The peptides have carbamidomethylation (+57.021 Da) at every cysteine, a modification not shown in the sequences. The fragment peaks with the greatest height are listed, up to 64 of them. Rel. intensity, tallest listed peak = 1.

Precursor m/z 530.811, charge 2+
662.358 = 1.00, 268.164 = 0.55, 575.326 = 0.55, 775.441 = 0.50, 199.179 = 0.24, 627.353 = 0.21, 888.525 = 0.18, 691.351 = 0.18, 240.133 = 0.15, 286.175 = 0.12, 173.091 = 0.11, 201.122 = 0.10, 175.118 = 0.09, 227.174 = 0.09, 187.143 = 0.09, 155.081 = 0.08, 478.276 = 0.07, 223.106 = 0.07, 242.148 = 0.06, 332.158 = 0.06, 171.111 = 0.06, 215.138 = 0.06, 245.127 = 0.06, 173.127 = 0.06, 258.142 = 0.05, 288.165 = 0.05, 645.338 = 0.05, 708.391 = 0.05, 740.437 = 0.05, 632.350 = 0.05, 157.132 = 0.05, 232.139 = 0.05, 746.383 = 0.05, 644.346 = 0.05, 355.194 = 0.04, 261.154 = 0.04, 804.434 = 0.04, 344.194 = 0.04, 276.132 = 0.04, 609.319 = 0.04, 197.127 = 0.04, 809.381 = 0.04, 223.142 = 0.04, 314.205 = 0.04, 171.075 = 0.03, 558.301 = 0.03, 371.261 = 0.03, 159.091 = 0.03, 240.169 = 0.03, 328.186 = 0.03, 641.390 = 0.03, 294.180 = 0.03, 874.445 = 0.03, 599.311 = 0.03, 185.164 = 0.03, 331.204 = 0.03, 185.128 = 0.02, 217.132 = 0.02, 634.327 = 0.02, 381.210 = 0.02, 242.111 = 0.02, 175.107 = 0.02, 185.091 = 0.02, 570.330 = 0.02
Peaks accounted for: y1 +R 175.12, y2 +G 232.14, y3 +V 331.20, y4 +F 478.28, y5 +P 575.33, y5^2+ 288.17, y6 +S 662.36, y7 +I 775.44, y8 +L 888.53, b2 +AT 173.09, b3 +L 286.18, y5-NH3 558.30, y6-H2O 644.35, b2-H2O 155.08, b3-H2O 268.16, internal-IS-CO 173.13, internal-SP 185.09, internal-TL-CO 187.14, internal-TL-H2O 197.13, internal-LI-CO 199.18, internal-IS 201.12, internal-TL 215.14, internal-PF-CO 217.13, internal-LI 227.17, internal-PF 245.13, internal-LIS 314.21, internal-SPF 332.16, internal-PFV 344.19
Match: ATLISPFVGR
ID confidence: 0.99
Competing matches: none found
Molecular formula: C49H81N13O13; Theoretical neutral mass: 1059.6077 Da; Matched intensity: 71%; Cleavages seen: 8 of 9; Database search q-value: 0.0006; Precursor neutral mass: 1059.607 Da; Order not fixed by the main ion series: A1-T2

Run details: Digestion: trypsin. MS used: Q Exactive.